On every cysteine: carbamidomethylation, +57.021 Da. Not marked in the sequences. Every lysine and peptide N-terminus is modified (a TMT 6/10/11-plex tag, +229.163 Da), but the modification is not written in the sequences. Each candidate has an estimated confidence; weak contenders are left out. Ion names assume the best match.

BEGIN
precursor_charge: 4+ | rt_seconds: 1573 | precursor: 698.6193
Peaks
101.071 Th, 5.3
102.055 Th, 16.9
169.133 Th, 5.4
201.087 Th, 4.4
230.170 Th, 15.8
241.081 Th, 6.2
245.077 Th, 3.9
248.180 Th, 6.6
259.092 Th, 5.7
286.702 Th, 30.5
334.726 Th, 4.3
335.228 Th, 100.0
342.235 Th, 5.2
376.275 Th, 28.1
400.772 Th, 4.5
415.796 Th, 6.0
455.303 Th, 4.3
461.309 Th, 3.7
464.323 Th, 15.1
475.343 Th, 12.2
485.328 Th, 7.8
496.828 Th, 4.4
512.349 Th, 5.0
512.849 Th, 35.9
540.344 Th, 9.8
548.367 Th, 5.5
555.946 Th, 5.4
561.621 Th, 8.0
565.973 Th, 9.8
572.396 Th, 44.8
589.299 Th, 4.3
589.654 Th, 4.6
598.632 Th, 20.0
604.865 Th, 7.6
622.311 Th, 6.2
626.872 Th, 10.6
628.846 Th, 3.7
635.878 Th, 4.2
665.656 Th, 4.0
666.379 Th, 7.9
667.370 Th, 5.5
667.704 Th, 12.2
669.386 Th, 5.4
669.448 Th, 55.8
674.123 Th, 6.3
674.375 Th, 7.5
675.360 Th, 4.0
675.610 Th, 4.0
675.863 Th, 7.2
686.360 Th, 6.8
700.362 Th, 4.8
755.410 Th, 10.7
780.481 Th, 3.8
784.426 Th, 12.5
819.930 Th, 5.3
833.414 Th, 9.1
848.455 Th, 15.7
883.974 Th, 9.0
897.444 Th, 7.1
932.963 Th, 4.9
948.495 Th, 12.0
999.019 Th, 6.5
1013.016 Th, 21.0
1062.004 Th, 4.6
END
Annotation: y1 (376.275) | y2 (475.343) | y3 (572.396) | y3++ (286.702) | y4 (669.448) | y4++ (335.228) | b7++ (675.863) | b10++ (833.414) | b10+++ (555.946) | b11++ (897.444) | b11+++ (598.632) | b12++ (932.963) | b12+++ (622.311) | b14++ (1062.004) | y5-H2O (780.481) | b4-H3PO4++ (455.303) | b7-H3PO4++ (626.872) | b10-H3PO4++ (784.426) | b11-H3PO4++ (848.455) | b12-H3PO4++ (883.974) | b13-H3PO4++ (948.495) | b14-H3PO4++ (1013.016) | precursor-H3PO4++++ (674.123) | internal AE (201.087) | internal EE-H2O (241.081) | internal ED (245.077) | internal EE (259.092) | imm(Q) (101.071) | imm(E) (102.055) | whole tag (230.170) | precursor-H3PO4++++ isotope (674.375)
Suggested sequence: RKPS[Phospho]VEDEGEQAEEPPVK (prob. 99%)
Precursor error: +2.6 ppm | Intensity explained: 68% | Bond coverage: 8 of 17 | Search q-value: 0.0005 | Protein match: Ras-responsive element-binding protein 1 (rreb1b, A0A8N7TAJ7) | Protein's organism: Danio rerio

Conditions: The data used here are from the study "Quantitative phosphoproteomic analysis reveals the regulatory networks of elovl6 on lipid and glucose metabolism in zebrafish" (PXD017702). Source organism: Danio rerio. The study asks how loss of the fatty acid elongase elovl6 rewires lipid and glucose metabolism in zebrafish liver. Livers of wild-type and elovl6 knockout fish (three fish pooled per sample, three samples per genotype) were analysed by transcriptomics, TMT proteomics and TMT phosphoproteomics. These runs are high-pH fractions of one TMT-labelled, phosphopeptide-enriched pool holding both genotypes. Recorded for this sample: material: liver; extract: IMAC phosphopeptide enrichment; tmt mix: wild type and elovl6 knockout livers. Peptides were produced with trypsin as the protease. Setup: Q Exactive Plus, HCD.